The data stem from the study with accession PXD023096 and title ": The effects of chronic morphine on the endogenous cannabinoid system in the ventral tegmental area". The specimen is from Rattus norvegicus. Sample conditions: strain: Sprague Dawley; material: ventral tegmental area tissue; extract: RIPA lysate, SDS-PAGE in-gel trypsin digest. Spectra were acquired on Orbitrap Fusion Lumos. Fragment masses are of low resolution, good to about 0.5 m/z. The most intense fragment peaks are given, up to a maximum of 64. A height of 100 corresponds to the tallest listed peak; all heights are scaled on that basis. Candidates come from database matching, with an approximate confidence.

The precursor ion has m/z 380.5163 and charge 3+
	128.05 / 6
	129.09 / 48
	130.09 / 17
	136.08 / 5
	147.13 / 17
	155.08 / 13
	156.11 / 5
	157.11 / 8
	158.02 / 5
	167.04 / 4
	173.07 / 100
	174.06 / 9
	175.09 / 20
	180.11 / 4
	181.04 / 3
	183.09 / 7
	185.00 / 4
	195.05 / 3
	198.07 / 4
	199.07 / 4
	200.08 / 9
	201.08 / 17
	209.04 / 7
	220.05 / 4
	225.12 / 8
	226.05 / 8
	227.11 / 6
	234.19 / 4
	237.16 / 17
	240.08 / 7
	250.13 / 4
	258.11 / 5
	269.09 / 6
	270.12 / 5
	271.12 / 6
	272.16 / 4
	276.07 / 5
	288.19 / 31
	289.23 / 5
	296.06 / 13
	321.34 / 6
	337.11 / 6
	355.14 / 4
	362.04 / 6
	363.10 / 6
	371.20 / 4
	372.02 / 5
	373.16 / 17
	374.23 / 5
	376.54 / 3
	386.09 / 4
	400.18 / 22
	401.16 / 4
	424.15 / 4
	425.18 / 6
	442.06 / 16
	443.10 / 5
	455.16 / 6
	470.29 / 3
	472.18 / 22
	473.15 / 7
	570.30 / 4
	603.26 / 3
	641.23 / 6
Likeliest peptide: SLAEAKS(+79.97)PEK - 99%
Mods: phosphorylation on S7 | Formula: C45H79N12O20P | Precursor error: -0.0 ppm | Matched intensity: 42% | Backbone bonds with an ion: 5 of 9
Peak annotations: 173.07 -> a2, 129.09 -> y1-H2O, 472.18 -> b5, 373.16 -> y3, 147.13 -> y1, 201.08 -> b2, 442.06 -> y4-H3PO4, 473.15 -> b5 13C, 443.10 -> y4-H3PO4 13C, 276.07 -> y2, 374.23 -> y3 13C, 570.30 -> y5-H3PO4